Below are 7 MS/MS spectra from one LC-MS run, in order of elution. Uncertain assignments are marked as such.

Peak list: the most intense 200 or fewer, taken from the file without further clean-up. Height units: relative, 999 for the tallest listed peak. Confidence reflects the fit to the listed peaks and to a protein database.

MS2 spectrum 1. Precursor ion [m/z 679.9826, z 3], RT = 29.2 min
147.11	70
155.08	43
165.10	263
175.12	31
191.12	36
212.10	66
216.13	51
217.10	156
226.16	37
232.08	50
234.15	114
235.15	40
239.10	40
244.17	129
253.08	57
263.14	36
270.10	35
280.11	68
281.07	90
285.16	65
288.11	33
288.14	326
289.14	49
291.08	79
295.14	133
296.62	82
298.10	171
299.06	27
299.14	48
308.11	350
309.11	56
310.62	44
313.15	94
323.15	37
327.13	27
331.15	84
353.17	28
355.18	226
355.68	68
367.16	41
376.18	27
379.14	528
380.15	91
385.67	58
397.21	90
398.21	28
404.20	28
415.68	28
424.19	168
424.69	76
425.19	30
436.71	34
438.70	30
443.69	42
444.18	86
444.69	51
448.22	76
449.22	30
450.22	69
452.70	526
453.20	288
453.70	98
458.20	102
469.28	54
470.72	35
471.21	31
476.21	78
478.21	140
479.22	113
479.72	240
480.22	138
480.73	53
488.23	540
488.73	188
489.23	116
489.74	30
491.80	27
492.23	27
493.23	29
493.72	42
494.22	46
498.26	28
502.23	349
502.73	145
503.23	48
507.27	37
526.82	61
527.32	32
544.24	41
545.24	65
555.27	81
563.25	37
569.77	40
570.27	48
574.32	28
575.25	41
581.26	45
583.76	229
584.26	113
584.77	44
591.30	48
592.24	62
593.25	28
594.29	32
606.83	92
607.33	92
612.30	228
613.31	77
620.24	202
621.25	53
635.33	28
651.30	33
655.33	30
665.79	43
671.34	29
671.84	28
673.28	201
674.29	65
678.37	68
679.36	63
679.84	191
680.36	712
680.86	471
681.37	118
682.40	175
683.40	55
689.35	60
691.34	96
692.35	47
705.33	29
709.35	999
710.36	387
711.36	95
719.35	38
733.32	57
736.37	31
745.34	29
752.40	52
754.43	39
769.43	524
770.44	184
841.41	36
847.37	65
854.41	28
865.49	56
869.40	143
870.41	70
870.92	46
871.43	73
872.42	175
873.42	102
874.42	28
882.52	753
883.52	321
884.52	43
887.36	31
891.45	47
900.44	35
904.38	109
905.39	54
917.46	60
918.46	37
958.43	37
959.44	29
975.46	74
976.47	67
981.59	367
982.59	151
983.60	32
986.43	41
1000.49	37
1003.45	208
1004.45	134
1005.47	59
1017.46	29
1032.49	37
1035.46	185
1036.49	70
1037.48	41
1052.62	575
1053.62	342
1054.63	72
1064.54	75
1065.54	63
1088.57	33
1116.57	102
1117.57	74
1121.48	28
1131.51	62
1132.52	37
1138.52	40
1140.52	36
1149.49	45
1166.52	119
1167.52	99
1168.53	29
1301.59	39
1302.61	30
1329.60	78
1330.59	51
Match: C(cam)HAGH(cam)LNGVYYPGGTYSK (moderate)
Explained peaks: 147.11 y1, 234.15 y2, 397.21 y3, 498.26 y4, 555.27 y5, 612.30 y6, 709.35 y7, 355.18 y7^2+, 872.42 y8, 436.71 y8^2+, 870.92 y16^2+, 298.10 b2, 620.24 b5, 310.62 b5^2+, 733.32 b6, 367.16 b6^2+, 424.19 b7^2+, 904.38 b8, 452.70 b8^2+, 1003.45 b9, 502.23 b9^2+, 1166.52 b10, 583.76 b10^2+, 216.13 y2-18, 594.29 y6-18, 691.34 y7-18, 854.41 y8-18, 1017.46 y9-18, 415.68 b7-17^2+, 887.36 b8-17, 443.69 b8-18^2+, 444.18 b8-17^2+, 986.43 b9-17, 493.23 b9-18^2+, 493.72 b9-17^2+, 1149.49 b10-17, 575.25 b10-17^2+, 270.10 a2, 592.24 a5, 705.33 a6, 975.46 a9, 1138.52 a10, 212.10 int(PGG), 285.16 int(LNG), 313.15 int(PGGT), 323.15 int(AGH(cam)), 476.21 int(PGGTY), 563.25 int(PGGTYS), 235.15 y2 13C, 355.68 y7^2+ 13C, 398.21 y3 13C, 424.69 b7^2+ 13C, 425.19 b7^2+ 13C2, 444.69 b8-17^2+ 13C, 453.20 b8^2+ 13C, 453.70 b8^2+ 13C2, 494.22 b9-17^2+ 13C, 502.73 b9^2+ 13C, 503.23 b9^2+ 13C2, 584.26 b10^2+ 13C, 584.77 b10^2+ 13C2, 593.25 a5 13C, 613.31 y6 13C, 692.35 y7-18 13C, 710.36 y7 13C, 711.36 y7 13C2, 871.43 y16^2+ 13C, 873.42 y8 13C, 874.42 y8 13C2, 905.39 b8 13C, 976.47 a9 13C, 1004.45 b9 13C, 1167.52 b10 13C, 1168.53 b10 13C2

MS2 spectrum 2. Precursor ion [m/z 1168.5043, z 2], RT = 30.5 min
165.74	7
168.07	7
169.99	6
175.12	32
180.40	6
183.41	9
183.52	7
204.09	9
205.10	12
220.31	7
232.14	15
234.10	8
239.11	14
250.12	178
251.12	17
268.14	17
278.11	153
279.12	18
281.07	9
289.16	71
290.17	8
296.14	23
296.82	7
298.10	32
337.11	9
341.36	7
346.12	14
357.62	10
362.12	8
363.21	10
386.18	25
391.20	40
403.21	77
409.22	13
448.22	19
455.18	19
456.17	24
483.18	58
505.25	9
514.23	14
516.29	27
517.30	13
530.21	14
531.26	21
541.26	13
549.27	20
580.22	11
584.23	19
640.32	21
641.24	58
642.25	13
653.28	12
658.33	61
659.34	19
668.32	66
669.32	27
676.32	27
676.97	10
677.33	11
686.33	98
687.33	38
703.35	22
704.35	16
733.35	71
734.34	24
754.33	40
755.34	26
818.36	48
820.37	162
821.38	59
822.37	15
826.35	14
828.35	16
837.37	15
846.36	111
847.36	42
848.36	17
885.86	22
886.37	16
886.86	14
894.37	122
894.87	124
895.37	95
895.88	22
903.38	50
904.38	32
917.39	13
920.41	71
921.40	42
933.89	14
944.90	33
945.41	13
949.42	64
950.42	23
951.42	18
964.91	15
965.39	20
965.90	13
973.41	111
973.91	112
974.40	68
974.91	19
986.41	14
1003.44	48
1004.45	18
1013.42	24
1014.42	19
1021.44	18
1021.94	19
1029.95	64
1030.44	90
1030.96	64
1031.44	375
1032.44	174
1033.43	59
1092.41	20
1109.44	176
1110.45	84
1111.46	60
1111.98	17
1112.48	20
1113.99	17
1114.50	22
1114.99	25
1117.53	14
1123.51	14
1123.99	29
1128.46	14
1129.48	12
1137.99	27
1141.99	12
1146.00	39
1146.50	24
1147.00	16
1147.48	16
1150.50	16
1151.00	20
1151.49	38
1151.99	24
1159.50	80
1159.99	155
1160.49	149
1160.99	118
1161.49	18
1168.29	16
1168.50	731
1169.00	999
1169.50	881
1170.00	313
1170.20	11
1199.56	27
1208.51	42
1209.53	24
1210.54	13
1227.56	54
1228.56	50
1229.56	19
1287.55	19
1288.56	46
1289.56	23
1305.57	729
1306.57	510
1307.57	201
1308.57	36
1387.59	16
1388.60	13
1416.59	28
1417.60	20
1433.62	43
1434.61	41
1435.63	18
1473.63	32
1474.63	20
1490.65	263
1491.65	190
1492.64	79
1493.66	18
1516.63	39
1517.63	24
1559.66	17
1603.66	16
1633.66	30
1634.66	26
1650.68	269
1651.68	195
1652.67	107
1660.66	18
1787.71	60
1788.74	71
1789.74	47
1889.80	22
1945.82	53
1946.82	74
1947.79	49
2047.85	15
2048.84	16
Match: (cam)-GYIGTHC(cam)GQPVC(cam)ESGC(cam)LNGGR (weak)
Explained peaks: 175.12 y1, 232.14 y2, 289.16 y3, 403.21 y4, 516.29 y5, 676.32 y6, 733.35 y7, 820.37 y8, 949.42 y9, 1109.44 y10, 1208.51 y11, 1305.57 y12, 653.28 y12^2+, 1433.62 y13, 1490.65 y14, 1650.68 y15, 894.37 y16^2+, 944.90 y17^2+, 1945.82 y18, 973.41 y18^2+, 1029.95 y19^2+, 278.11 b2, 391.20 b3, 448.22 b4, 549.27 b5, 686.33 b6, 846.36 b7, 903.38 b8, 1031.44 b9, 1227.56 b11, 1387.59 b12, 1516.63 b13, 1603.66 b14, 2047.85 b18, 386.18 y4-17, 1287.55 y12-18, 1288.56 y12-17, 1416.59 y13-17, 1473.63 y14-17, 1633.66 y15-17, 885.86 y16-17^2+, 1021.44 y19-17^2+, 531.26 b5-18, 668.32 b6-18, 828.35 b7-18, 1013.42 b9-18, 250.12 a2, 658.33 a6, 818.36 a7, 1003.44 a9, 1199.56 a11, 1159.50 precursor-18^2+, 1159.99 precursor-17^2+, 1168.50 precursor^2+, 239.11 int(TH), 296.14 int(GTH), 298.10 int(HC(cam)), 346.12 int(C(cam)GQ), 409.22 int(IGTH), 456.17 int(GTHC(cam)), 483.18 int(HC(cam)GQ), 251.12 a2 13C, 279.12 b2 13C, 290.17 y3 13C, 517.30 y5 13C, 659.34 a6 13C, 669.32 b6-18 13C, 677.33 y6 13C, 687.33 b6 13C, 821.38 y8 13C, 847.36 b7 13C, 894.87 y16^2+ 13C, 895.37 y16^2+ 13C2, 895.88 y16^2+ 13C3, 904.38 b8 13C, 950.42 y9 13C, 951.42 y9 13C2, 973.91 y18^2+ 13C, 974.40 y18^2+ 13C2, 974.91 y18^2+ 13C3, 1004.45 a9 13C, 1014.42 b9-18 13C, 1021.94 y19-17^2+ 13C, 1030.44 y19^2+ 13C, 1032.44 b9 13C, 1033.43 b9 13C2, 1110.45 y10 13C, 1160.49 precursor-17^2+ 13C, 1160.99 precursor-17^2+ 13C2, 1161.49 precursor-17^2+ 13C3, 1169.00 precursor^2+ 13C, 1169.50 precursor^2+ 13C2, 1170.00 precursor^2+ 13C3, 1228.56 b11 13C, 1289.56 y12-17 13C, 1306.57 y12 13C, 1307.57 y12 13C2, 1308.57 y12 13C3, 1388.60 b12 13C, 1417.60 y13-17 13C, 1434.61 y13 13C, 1435.63 y13 13C2, 1474.63 y14-17 13C, 1491.65 y14 13C, 1492.64 y14 13C2, 1493.66 y14 13C3, 1517.63 b13 13C, 1634.66 y15-17 13C, 1651.68 y15 13C, 1946.82 y18 13C, 2048.84 b18 13C

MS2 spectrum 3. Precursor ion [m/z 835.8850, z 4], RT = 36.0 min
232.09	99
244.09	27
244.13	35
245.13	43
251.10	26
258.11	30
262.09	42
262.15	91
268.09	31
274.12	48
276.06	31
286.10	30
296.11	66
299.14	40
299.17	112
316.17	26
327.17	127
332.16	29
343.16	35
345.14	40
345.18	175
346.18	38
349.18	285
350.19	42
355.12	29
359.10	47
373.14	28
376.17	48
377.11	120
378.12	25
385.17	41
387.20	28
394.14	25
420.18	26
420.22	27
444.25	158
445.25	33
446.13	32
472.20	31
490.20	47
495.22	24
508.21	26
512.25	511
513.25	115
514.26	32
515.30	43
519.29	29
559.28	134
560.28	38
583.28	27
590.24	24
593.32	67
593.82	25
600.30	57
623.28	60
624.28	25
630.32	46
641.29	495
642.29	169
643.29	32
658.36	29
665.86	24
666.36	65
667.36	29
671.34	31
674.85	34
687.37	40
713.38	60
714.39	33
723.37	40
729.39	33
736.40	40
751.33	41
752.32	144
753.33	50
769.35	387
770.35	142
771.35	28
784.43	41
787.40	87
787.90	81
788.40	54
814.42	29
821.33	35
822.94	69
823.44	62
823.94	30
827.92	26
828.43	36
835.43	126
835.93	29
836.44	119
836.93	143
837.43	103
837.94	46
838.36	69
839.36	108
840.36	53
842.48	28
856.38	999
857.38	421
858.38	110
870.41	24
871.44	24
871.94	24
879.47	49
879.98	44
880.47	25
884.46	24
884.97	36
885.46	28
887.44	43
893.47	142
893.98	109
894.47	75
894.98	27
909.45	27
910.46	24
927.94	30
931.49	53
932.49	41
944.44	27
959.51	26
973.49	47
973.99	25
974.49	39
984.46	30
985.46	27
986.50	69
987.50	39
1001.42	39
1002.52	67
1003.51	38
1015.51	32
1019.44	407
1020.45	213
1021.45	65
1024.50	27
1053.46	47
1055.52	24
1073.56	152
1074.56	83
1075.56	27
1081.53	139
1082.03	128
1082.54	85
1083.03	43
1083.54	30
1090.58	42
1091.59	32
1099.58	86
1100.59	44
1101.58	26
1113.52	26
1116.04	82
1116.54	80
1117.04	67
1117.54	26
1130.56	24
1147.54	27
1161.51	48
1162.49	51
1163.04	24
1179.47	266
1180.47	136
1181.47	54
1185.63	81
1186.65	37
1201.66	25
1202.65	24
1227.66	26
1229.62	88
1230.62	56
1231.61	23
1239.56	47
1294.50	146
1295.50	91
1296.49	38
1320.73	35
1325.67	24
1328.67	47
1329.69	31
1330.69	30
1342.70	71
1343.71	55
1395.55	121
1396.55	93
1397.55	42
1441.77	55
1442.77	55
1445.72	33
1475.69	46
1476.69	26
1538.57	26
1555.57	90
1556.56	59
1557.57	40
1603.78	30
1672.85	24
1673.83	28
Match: (cam)-SSLVDKPFAAKEDQVLC(cam)TDC(cam)YSQEYSSR (moderate)
Explained peaks: 262.15 y2, 349.18 y3, 512.25 y4, 641.29 y5, 769.35 y6, 385.17 y6^2+, 856.38 y7, 1019.44 y8, 1179.47 y9, 590.24 y9^2+, 1294.50 y10, 1395.55 y11, 1555.57 y12, 232.09 b2, 345.18 b3, 444.25 b4, 559.28 b5, 687.37 b6, 784.43 b7, 931.49 b8, 1073.56 b10, 1201.66 b11, 665.86 b12^2+, 1445.72 b13, 723.37 b13^2+, 787.40 b14^2+, 1672.85 b15, 893.47 b16^2+, 973.49 b17^2+, 1081.53 b19^2+, 245.13 y2-17, 332.16 y3-17, 495.22 y4-17, 623.28 y5-18, 752.32 y6-17, 376.17 y6-18^2+, 839.36 y7-17, 420.18 y7-17^2+, 327.17 b3-18, 827.92 b15-18^2+, 244.09 int(DQ), 244.13 int(DK), 251.10 int(YS), 258.11 int(QE), 262.09 int(C(cam)T), 274.12 int(LC(cam)), 276.06 int(DC(cam)), 316.17 int(PFA), 343.16 int(DQV), 345.14 int(SQE), 355.12 int(EDQ-18), 359.10 int(C(cam)TD-18), 373.14 int(EDQ), 377.11 int(C(cam)TD), 387.20 int(PFAA), 490.20 int(LC(cam)TD), 508.21 int(YSQE), 515.30 int(PFAAK), 346.18 b3 13C, 350.19 y3 13C, 378.12 int(C(cam)TD) 13C, 445.25 b4 13C, 513.25 y4 13C, 514.26 y4 13C2, 560.28 b5 13C, 642.29 y5 13C, 753.33 y6-17 13C, 770.35 y6 13C, 771.35 y6 13C2, 787.90 b14^2+ 13C, 788.40 b14^2+ 13C2, 840.36 y7-17 13C, 857.38 y7 13C, 858.38 y7 13C2, 893.98 b16^2+ 13C, 894.47 b16^2+ 13C2, 894.98 b16^2+ 13C3, 932.49 b8 13C, 973.99 b17^2+ 13C, 974.49 b17^2+ 13C2, 1020.45 y8 13C, 1021.45 y8 13C2, 1074.56 b10 13C, 1075.56 b10 13C2, 1082.03 b19^2+ 13C, 1082.54 b19^2+ 13C2, 1083.03 b19^2+ 13C3, 1180.47 y9 13C, 1181.47 y9 13C2, 1202.65 b11 13C, 1295.50 y10 13C, 1396.55 y11 13C, 1397.55 y11 13C2

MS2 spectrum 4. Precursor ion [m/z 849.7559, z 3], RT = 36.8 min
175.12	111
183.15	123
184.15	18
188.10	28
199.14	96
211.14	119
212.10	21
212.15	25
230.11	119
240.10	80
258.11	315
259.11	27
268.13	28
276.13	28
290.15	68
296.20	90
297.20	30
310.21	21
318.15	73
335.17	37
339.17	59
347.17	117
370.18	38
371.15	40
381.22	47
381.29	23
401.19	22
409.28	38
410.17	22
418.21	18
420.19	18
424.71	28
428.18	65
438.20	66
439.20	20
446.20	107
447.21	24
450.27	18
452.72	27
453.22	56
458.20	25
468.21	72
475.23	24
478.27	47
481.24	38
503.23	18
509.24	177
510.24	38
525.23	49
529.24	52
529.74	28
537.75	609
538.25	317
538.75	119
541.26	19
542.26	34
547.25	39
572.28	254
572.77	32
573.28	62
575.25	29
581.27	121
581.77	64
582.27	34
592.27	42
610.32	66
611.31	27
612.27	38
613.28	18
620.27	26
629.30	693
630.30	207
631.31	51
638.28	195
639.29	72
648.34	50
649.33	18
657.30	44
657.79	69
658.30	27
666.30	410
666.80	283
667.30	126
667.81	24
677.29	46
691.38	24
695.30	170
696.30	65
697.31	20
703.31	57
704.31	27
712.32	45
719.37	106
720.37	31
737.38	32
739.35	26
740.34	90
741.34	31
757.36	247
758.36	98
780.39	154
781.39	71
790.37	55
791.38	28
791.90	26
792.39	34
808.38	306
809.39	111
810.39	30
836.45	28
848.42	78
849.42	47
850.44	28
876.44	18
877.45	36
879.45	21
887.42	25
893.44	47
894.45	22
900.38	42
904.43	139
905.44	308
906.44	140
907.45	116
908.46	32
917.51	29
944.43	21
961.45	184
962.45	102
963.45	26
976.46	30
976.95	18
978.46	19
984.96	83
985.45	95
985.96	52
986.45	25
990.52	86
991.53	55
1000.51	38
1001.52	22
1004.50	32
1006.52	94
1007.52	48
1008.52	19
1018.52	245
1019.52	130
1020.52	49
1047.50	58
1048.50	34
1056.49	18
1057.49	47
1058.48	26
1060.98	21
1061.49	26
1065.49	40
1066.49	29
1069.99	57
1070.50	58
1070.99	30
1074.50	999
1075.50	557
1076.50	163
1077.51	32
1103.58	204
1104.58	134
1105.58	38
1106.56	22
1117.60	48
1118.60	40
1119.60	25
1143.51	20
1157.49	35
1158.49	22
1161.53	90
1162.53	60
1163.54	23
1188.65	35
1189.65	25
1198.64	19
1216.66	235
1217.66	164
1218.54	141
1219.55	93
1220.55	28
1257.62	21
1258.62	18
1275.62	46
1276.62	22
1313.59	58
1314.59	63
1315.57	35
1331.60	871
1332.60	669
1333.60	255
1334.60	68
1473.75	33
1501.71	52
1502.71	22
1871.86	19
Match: VVPLP(ox)GPP(ox)GAEGLP(ox)GSP(ox)GFQGPQGDR (moderate)
Explained peaks: 175.12 y1, 347.17 y3, 475.23 y4, 572.28 y5, 629.30 y6, 757.36 y7, 904.43 y8, 452.72 y8^2+, 961.45 y9, 1074.50 y10, 537.75 y10^2+, 1161.53 y11, 581.27 y11^2+, 1218.54 y12, 1331.60 y13, 666.30 y13^2+, 1501.71 y15, 1871.86 y19, 984.96 y20^2+, 1069.99 y22^2+, 199.14 b2, 296.20 b3, 409.28 b4, 917.51 b10, 1103.58 b12, 1216.66 b13, 1473.75 b16, 458.20 y4-17, 612.27 y6-17, 739.35 y7-18, 740.34 y7-17, 370.18 y7-18^2+, 944.43 y9-17, 1056.49 y10-18, 529.24 y10-17^2+, 1313.59 y13-18, 657.30 y13-18^2+, 657.79 y13-17^2+, 1060.98 y22-18^2+, 1198.64 b13-18, 381.29 a4, 183.15 int(PL-28), 211.14 int(PL), 240.10 int(GAE-18), 258.11 int(GAE), 268.13 int(P(ox)GP), 276.13 int(FQ), 310.21 int(VPL), 318.15 int(P(ox)GF), 339.17 int(PP(ox)GA), 371.15 int(P(ox)GAE), 381.22 int(PLP(ox)G), 428.18 int(P(ox)GAEG), 438.20 int(P(ox)GPP(ox)G), 446.20 int(P(ox)GFQ), 468.21 int(PP(ox)GAE), 478.27 int(PLP(ox)GP), 503.23 int(P(ox)GFQG), 509.24 int(P(ox)GPP(ox)GA), 525.23 int(PP(ox)GAEG), 541.26 int(P(ox)GAEGL), 575.25 int(P(ox)GSP(ox)GF), 184.15 int(PL-28) 13C, 212.15 int(PL) 13C, 259.11 int(GAE) 13C, 297.20 b3 13C, 439.20 int(P(ox)GPP(ox)G) 13C, 447.21 int(P(ox)GFQ) 13C, 510.24 int(P(ox)GPP(ox)GA) 13C, 529.74 y10-17^2+ 13C, 538.25 y10^2+ 13C, 538.75 y10^2+ 13C2, 573.28 y5 13C, 581.77 y11^2+ 13C, 582.27 y11^2+ 13C2, 613.28 y6-17 13C, 630.30 y6 13C, 631.31 y6 13C2, 658.30 y13-17^2+ 13C, 666.80 y13^2+ 13C, 667.30 y13^2+ 13C2, 667.81 y13^2+ 13C3, 741.34 y7-17 13C, 758.36 y7 13C, 962.45 y9 13C, 963.45 y9 13C2, 985.45 y20^2+ 13C, 985.96 y20^2+ 13C2, 1061.49 y22-18^2+ 13C, 1070.50 y22^2+ 13C, 1070.99 y22^2+ 13C2, 1075.50 y10 13C, 1076.50 y10 13C2, 1077.51 y10 13C3, 1104.58 b12 13C, 1105.58 b12 13C2, 1162.53 y11 13C, 1163.54 y11 13C2, 1217.66 b13 13C, 1219.55 y12 13C, 1220.55 y12 13C2, 1314.59 y13-18 13C, 1332.60 y13 13C, 1333.60 y13 13C2, 1334.60 y13 13C3, 1502.71 y15 13C

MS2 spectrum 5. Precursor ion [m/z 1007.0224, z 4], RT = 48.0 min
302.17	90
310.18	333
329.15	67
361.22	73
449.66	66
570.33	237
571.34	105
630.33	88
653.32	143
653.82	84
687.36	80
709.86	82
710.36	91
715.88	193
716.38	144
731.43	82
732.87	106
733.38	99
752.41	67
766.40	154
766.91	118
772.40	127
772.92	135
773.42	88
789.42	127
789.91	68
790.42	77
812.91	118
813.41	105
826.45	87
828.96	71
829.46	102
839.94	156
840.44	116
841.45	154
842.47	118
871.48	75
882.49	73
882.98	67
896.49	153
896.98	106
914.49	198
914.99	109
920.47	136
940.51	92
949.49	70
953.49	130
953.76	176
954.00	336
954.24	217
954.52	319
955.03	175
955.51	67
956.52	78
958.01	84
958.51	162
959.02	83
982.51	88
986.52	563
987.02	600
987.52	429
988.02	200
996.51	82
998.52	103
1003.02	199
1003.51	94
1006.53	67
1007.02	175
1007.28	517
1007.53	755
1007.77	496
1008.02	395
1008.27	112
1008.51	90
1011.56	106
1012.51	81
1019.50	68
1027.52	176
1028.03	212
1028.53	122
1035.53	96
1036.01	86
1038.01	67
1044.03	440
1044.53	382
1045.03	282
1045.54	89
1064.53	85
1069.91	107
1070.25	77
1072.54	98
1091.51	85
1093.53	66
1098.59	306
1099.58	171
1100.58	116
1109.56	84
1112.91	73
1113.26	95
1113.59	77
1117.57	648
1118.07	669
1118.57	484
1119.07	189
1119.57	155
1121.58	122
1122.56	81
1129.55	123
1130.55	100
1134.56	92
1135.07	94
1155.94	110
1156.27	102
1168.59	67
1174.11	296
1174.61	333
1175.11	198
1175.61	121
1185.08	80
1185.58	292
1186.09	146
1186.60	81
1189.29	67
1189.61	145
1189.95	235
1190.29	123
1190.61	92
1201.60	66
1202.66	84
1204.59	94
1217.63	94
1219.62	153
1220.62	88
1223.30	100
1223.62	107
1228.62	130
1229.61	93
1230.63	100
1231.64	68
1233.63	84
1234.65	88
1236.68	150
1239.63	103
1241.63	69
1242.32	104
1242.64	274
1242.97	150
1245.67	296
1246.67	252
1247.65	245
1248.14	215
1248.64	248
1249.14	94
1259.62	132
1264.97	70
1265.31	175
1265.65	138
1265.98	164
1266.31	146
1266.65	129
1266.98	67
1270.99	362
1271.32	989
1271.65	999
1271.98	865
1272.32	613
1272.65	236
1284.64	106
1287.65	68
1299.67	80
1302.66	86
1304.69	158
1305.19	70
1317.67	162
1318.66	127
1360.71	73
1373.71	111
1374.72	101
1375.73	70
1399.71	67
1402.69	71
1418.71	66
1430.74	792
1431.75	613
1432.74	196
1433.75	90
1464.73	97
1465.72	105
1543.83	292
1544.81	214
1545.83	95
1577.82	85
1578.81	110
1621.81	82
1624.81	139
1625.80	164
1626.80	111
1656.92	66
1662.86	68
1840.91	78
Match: not identified

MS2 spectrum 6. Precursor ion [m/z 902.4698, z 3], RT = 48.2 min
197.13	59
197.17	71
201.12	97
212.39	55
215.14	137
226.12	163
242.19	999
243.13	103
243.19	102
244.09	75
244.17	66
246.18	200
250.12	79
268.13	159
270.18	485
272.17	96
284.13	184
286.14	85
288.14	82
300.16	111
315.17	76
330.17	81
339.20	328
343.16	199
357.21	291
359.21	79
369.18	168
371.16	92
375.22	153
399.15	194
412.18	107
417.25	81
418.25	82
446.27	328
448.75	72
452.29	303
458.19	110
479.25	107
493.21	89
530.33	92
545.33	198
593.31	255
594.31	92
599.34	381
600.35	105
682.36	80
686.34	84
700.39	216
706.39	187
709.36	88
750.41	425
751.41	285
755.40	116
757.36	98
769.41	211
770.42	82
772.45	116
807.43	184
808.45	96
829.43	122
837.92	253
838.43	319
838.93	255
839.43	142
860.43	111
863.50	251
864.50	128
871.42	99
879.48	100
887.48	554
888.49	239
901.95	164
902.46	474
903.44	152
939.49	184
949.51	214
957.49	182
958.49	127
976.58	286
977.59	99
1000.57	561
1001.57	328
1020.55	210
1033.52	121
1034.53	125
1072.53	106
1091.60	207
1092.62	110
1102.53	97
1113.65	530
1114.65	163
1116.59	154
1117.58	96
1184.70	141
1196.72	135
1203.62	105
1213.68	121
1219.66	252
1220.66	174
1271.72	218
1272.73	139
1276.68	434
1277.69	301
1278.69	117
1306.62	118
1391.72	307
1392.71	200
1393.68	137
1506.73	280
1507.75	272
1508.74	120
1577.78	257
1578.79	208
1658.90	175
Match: (cam)-LVSLETSC(cam)TPSTTSAILDNLVAEVK (moderate)
Explained peaks: 246.18 y2, 375.22 y3, 545.33 y5, 772.45 y7, 887.48 y8, 1000.57 y9, 1113.65 y10, 1184.70 y11, 1271.72 y12, 270.18 b2, 357.21 b3, 599.34 b5, 700.39 b6, 339.20 b3-18, 452.29 b4-18, 769.41 b7-18, 242.19 a2, 268.13 int(TPS-18), 286.14 int(TPS), 300.16 int(VAE), 343.16 int(LDN), 243.19 a2 13C, 600.35 b5 13C, 888.49 y8 13C, 1114.65 y10 13C, 1272.73 y12 13C

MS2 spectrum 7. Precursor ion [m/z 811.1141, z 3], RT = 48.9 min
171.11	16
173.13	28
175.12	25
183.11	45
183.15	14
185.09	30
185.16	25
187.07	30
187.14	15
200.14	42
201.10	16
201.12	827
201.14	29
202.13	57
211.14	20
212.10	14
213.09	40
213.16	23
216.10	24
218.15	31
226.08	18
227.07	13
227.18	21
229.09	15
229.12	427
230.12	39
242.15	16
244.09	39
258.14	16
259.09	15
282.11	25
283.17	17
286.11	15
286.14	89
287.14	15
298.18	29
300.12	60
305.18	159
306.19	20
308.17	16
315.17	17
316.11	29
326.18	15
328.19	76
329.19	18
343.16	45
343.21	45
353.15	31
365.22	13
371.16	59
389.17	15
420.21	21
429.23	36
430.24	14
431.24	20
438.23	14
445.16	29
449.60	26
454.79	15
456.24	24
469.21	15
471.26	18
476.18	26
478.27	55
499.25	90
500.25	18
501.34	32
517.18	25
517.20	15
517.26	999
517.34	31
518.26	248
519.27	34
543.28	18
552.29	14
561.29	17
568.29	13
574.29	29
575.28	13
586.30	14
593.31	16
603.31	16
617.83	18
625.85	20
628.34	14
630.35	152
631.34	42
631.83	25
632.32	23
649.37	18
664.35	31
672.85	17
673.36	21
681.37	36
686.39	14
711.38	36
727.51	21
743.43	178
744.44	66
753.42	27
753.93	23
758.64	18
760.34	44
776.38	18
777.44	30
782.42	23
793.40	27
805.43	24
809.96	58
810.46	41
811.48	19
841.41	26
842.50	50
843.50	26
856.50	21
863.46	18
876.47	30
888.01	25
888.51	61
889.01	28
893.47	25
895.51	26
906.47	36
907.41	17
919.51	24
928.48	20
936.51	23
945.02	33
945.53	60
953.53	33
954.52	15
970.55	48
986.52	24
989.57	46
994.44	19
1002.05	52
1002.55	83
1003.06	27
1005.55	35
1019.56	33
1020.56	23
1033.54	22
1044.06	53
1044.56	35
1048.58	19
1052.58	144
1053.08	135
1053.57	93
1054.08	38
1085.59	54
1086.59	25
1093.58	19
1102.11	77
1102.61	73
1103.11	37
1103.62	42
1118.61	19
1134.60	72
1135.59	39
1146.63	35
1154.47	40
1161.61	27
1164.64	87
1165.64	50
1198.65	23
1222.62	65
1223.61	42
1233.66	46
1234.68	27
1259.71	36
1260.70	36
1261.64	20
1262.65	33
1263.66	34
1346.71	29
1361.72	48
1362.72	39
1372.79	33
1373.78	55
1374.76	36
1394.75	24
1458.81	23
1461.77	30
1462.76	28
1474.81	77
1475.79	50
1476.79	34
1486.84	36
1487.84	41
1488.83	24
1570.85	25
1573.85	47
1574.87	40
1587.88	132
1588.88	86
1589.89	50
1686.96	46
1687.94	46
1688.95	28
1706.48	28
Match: DIVTNNGVIH(cam)LIDQVLIPDSAK (moderate)
Explained peaks: 218.15 y2, 305.18 y3, 420.21 y4, 517.26 y5, 630.35 y6, 743.43 y7, 842.50 y8, 970.55 y9, 1085.59 y10, 753.42 y13^2+, 888.01 y16^2+, 945.02 y17^2+, 1002.05 y18^2+, 1052.58 y19^2+, 1102.11 y20^2+, 229.12 b2, 328.19 b3, 429.23 b4, 543.28 b5, 1233.66 b11, 1461.77 b13, 200.14 y2-18, 499.25 y5-18, 953.53 y9-17, 936.51 y17-17^2+, 1044.06 y19-17^2+, 1134.60 b21-17^2+, 201.12 a2, 805.43 precursor-17^3+, 183.15 int(IP-28), 185.09 int(PD-28), 185.16 int(IV-28), 211.14 int(IP), 213.09 int(PD), 213.16 int(IV), 216.10 int(TN), 227.18 int(LI), 229.09 int(NN), 244.09 int(DQ), 282.11 int(PDS-18), 286.11 int(NNG), 300.12 int(PDS), 308.17 int(IH(cam)), 315.17 int(VTN), 343.16 int(DQV), 371.16 int(PDSA), 456.24 int(IDQV), 202.13 a2 13C, 230.12 b2 13C, 306.19 y3 13C, 329.19 b3 13C, 430.24 b4 13C, 500.25 y5-18 13C, 518.26 y5 13C, 519.27 y5 13C2, 631.34 y6 13C, 744.44 y7 13C, 753.93 y13^2+ 13C, 843.50 y8 13C, 945.53 y17^2+ 13C, 1002.55 y18^2+ 13C, 1003.06 y18^2+ 13C2, 1044.56 y19-17^2+ 13C, 1053.08 y19^2+ 13C, 1053.57 y19^2+ 13C2, 1054.08 y19^2+ 13C3, 1086.59 y10 13C, 1102.61 y20^2+ 13C, 1103.11 y20^2+ 13C2, 1103.62 y20^2+ 13C3, 1462.76 b13 13C

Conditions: Derived from Sus scrofa domesticus. Conditions of this sample: material: decellularized heart extracellular matrix hydrogel. The proteins had been digested by trypsin. Recorded with HCD fragmentation (instrument: Q Exactive HF).